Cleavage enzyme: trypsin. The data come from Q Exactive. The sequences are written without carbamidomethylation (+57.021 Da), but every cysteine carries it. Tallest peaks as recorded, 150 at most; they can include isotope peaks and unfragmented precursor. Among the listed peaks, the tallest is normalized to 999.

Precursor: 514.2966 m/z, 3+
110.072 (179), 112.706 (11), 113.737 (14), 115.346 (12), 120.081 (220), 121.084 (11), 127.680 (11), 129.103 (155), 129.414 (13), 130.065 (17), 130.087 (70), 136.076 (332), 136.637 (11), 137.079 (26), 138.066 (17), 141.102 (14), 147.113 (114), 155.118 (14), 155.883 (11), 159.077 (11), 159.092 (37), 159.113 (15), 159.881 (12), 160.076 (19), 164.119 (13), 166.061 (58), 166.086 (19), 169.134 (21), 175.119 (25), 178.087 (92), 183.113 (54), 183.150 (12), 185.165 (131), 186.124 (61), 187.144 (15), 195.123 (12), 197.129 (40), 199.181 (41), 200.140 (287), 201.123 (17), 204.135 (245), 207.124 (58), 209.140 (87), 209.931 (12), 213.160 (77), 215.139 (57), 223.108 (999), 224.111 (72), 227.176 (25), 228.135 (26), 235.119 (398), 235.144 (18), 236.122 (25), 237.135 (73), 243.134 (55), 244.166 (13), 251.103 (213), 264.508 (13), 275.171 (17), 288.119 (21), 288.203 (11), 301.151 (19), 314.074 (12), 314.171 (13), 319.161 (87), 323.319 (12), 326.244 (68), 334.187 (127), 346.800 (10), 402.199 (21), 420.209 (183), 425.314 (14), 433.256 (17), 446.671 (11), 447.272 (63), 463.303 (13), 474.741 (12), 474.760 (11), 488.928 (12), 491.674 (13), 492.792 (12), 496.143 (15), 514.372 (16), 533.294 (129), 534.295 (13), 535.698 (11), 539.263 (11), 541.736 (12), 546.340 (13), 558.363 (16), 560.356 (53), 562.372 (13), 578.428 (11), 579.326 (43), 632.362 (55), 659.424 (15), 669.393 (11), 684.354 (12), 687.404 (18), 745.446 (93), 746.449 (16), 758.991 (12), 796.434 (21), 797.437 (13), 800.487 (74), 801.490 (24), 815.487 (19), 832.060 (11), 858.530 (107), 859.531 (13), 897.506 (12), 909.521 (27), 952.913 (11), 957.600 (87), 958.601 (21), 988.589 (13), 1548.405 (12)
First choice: not identified
Precursor neutral mass: 1539.868 Da